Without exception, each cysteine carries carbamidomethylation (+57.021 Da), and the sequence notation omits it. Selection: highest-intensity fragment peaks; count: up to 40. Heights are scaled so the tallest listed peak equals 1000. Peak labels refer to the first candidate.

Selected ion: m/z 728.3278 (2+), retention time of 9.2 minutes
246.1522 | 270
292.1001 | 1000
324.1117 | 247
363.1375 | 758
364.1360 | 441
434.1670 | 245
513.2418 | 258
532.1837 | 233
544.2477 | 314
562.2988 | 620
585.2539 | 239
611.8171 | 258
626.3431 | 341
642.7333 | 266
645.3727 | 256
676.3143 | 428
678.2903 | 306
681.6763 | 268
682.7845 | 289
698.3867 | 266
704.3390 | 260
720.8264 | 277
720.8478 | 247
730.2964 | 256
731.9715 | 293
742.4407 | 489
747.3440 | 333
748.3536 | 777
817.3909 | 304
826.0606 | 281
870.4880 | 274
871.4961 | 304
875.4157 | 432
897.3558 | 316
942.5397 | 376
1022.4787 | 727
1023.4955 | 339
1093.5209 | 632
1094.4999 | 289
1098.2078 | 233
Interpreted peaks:
* 246.1522 = y2 +AR
* 676.3143 = y6
* 747.3440 = y7 +A
* 875.4157 = y8 +Q
* 1022.4787 = y9 +F
* 1093.5209 = y10 +A
* 292.1001 = b3 +GN(-nh3)H
* 363.1375 = b4 +A
* 434.1670 = b5 +A
Peptide: GN(-nh3)HAAFQADVSEAR
Certainty: uncertain, 40%

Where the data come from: The protease here was trypsin. Instrument | timsTOF Pro.